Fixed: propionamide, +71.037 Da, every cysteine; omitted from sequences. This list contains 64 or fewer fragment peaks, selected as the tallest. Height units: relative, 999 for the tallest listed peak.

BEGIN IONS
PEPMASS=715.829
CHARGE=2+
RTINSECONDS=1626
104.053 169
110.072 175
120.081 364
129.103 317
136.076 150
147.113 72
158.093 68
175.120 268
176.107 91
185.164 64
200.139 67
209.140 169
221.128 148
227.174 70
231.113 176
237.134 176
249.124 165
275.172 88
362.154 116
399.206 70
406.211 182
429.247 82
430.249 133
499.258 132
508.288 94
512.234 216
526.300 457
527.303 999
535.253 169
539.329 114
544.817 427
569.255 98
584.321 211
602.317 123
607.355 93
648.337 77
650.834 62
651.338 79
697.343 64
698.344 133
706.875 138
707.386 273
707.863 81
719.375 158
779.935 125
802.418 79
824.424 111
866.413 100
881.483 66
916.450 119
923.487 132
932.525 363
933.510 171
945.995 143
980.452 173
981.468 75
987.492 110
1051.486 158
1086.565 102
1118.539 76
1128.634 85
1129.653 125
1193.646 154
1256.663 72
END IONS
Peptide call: FTMANM(ox)AIEMGAK, probability 0.99
PTMs: oxidation on M6
Monoisotopic mass: 1429.6404 Da
Intensity explained: 30%
Backbone bonds with an ion: 10 of 12
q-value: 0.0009
Source protein: 3-isopropylmalate dehydratase large subunit (leuC, A0A1M6ISZ5)
Position in protein: 209-221
Residues whose order the peaks leave open: F1-T2, G11-A12
What each peak is:
y1 147.113
y3 275.172
y4 406.211
y5 535.253
y6 648.337
y7 719.375
y8 866.413
y9 980.452
y10 1051.486
b2 249.124
y1-H2O 129.103
y2-H2O 200.139
y8-CH4SO 802.418
y9-CH4SO 916.450
y10-CH4SO 987.492
y11-CH4SO 1118.539
b2-H2O 231.113
b3-H2O 362.154
a2 221.128
Imm-M 104.053
Imm-F 120.081

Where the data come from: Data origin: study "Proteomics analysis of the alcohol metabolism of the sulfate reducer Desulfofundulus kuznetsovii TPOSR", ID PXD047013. This sample is of Desulfofundulus sp. TPOSR origin. Recorded for this sample: strain: TPOSR (DSM 110707); genome: GCF_011393055.1; material: cells; treatment: lactate (20 mM) as electron donor; time: mid-exponential phase. The protein sample was treated with trypsin for digestion. The spectra come from Orbitrap Exploris 480, and fragmentation was by HCD.